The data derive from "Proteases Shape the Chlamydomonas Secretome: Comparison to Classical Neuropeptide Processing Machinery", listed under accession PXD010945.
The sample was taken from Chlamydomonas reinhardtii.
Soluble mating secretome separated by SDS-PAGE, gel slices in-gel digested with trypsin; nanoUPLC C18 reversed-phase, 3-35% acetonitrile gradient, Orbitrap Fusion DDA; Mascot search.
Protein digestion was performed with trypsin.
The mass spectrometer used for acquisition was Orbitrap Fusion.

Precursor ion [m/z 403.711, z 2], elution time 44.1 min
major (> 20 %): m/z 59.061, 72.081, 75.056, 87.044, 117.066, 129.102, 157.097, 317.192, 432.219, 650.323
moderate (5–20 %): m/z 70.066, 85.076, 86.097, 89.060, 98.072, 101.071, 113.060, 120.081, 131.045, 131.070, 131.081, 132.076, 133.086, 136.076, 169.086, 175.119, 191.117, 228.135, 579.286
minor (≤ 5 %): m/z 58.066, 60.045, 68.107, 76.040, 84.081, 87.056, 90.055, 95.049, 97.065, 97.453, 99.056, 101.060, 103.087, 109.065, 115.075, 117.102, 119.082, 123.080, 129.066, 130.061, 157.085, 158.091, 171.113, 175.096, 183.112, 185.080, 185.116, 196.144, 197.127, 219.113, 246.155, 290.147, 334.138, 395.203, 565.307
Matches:
  GVAFDAAR	99%
Mods: none | Molecular formula: C35H55N11O11 | Monoisotopic mass: 805.4083 Da | Intensity explained: 47% | Cleavages seen: 6 of 7 | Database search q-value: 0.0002 | Neutral mass: 805.407 Da | Order taken from the database: G1-V2
Fragment annotation: 72.081 is imm. V | 120.081 is imm. F | 129.102 is a2 | 157.097 is b2 | 158.091 is y1-17 | 171.113 is internal VA | 175.119 is y1 | 191.117 is internal AF-28 | 219.113 is internal AF | 228.135 is b3 | 246.155 is y2 | 290.147 is y5(2+) | 317.192 is y3 | 334.138 is internal AFD | 432.219 is y4 | 579.286 is y5 | 650.323 is y6